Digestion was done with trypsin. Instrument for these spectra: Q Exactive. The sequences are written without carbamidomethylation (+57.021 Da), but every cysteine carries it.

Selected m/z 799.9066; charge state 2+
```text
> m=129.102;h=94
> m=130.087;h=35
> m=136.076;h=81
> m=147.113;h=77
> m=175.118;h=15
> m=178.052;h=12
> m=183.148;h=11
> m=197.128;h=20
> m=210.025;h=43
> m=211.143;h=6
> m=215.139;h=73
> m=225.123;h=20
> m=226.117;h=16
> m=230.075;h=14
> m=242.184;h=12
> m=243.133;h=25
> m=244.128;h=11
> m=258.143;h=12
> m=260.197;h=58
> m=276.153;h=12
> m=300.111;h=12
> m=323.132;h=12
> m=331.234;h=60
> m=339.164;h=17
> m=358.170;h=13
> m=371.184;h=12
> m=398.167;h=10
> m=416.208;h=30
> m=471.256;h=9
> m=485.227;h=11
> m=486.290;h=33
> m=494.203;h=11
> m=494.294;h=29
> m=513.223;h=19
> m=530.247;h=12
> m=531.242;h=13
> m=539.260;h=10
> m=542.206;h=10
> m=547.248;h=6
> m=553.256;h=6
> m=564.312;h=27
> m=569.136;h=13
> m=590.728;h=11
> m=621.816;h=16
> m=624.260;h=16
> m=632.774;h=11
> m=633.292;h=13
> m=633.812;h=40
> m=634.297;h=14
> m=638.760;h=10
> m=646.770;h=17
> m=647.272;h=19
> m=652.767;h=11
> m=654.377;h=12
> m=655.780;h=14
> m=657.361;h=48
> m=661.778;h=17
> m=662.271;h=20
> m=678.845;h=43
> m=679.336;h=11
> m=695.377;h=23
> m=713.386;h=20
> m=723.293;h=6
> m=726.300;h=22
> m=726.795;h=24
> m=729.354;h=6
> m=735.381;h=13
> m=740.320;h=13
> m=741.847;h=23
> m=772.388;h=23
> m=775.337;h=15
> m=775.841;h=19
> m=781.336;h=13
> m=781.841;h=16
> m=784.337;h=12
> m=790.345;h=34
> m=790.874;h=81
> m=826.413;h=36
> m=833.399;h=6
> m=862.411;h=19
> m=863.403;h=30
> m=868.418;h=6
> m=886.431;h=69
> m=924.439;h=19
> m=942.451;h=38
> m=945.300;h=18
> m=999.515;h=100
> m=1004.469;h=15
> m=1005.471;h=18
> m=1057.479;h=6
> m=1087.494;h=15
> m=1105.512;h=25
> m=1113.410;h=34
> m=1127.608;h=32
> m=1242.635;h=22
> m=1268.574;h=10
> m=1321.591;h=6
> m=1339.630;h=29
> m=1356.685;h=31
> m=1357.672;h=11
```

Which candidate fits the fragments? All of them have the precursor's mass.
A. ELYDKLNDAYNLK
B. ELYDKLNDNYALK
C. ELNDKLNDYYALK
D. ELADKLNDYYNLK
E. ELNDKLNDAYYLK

Answer: C, ELNDKLNDYYALK.

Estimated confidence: 99%
Identified fragments: y1 at 147.113, y2 at 260.197, y3 at 331.234, y4 at 494.294, y5 at 657.361, y6 at 772.388, y7 at 886.431, y8 at 999.515, y9 at 1127.608, y9 2+ at 564.312, y10 at 1242.635, y10 2+ at 621.816, y11 at 1356.685, y11 2+ at 678.845, y12 2+ at 735.381, b2 at 243.133, b6 at 713.386, b8 at 942.451, b9 at 1105.512, b9 2+ at 553.256, b10 at 1268.574, b11 at 1339.630, y1-H2O at 129.102, y1-NH3 at 130.087, y2-H2O at 242.184, y7-H2O at 868.418, b2-H2O at 225.123, b3-H2O at 339.164, b6-H2O at 695.377, b8-H2O at 924.439, b9-H2O at 1087.494, b11-H2O at 1321.591, a2 at 215.139, int(ND) at 230.075, int(DK) at 244.128, int(NDK) at 358.170, int(LNDK) at 471.256, immonium Y at 136.076